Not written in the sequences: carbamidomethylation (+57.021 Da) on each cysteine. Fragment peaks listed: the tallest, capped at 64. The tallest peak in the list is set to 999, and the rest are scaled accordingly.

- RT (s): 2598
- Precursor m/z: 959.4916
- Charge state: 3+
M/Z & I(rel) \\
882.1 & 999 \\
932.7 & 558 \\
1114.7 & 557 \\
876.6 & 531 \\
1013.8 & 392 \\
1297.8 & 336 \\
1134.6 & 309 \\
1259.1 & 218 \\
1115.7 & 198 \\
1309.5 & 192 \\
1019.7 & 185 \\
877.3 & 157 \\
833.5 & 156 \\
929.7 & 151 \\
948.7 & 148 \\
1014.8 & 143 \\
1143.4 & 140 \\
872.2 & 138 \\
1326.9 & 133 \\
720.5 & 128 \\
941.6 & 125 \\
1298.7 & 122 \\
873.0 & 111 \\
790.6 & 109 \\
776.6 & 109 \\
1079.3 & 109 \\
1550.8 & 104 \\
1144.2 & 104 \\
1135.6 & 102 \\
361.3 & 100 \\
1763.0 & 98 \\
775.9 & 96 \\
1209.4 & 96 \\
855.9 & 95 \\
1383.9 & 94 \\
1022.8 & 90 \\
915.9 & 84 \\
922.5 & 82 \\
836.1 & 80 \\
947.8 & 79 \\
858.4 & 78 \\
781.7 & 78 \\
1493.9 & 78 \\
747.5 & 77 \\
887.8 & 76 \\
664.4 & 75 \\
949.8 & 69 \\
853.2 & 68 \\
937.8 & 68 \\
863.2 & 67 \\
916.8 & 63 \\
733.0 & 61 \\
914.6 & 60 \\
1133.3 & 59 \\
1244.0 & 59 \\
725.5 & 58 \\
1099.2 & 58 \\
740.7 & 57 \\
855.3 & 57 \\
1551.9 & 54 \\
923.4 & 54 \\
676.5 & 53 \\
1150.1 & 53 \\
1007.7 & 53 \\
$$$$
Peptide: MKTVKVNIVTPDGPVYDADIEMVSVR
Confidence: secure, 99%
Mods: none | Chemical formula: C126H210N32O40S2 | Calculated mass: 2875.4824 Da | Mass error: -10.2 ppm | Matched intensity: 71% | Cleavages seen: 13 of 25 | Measured neutral mass: 2875.453 Da
Peak annotations: y6 720.5, y8 948.7, y9 1019.7, y10 1134.6, y11 1297.8, y13 1493.9, y13²⁺ 747.5, y14 1550.8, y14²⁺ 775.9, y16 1763.0, y16²⁺ 882.1, y17²⁺ 932.7, y24²⁺ 1309.5, y25³⁺ 915.9, b8 914.6, b9 1013.8, b10 1114.7, b12 1326.9, b13 1383.9, b15²⁺ 790.6, b16²⁺ 872.2, b17²⁺ 929.7, b19²⁺ 1022.8, b20²⁺ 1079.3, b15-H2O²⁺ 781.7, y3 or b3 361.3, y7 or y15²⁺ 833.5, y22²⁺ or b22²⁺ 1209.4, y23²⁺ or b23²⁺ 1259.1, y8 M+1 949.8, b9 M+1 1014.8, b10 M+1 1115.7, y10 M+1 1135.6, y11 M+1 1298.7, y14 M+1 1551.9

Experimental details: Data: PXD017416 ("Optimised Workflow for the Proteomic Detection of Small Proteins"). Species sampled: Bacillus subtilis subsp. subtilis str. 168. Sample details: strain: 168 trp+; material: cells (intracellular proteins); extract: Arg-C digest; method: LTQ Orbitrap Elite, CID. Fragmentation was carried out by CID. Fragment m/z values are accurate only to about 0.5.